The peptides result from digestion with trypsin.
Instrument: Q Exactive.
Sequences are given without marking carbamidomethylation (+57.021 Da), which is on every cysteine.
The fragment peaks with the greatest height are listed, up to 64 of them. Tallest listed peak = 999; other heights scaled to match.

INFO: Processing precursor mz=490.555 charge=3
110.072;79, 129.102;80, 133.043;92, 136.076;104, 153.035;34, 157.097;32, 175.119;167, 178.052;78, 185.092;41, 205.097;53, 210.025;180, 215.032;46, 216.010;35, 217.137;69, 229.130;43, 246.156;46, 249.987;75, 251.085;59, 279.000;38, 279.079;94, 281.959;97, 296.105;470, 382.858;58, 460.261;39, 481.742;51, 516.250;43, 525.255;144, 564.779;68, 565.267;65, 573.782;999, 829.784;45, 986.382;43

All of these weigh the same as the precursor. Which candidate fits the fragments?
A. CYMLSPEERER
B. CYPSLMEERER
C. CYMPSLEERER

B fits best. Looking at matched b and y ions, we get 3 for A, 5 for B and 3 for C.

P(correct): 0.99
Fragment ions: y9++ at 573.782; a2 at 296.105; y1 at 175.119; y8++ at 525.255; immonium Y at 136.076; a1 at 133.043; y9-H2O++ at 564.779; y9-NH3++ at 565.267; y9+++ at 382.858; y7++ at 481.742; y8-H2O++ at 516.250; internal PS at 185.092; y3 at 460.261; internal PS-CO at 157.097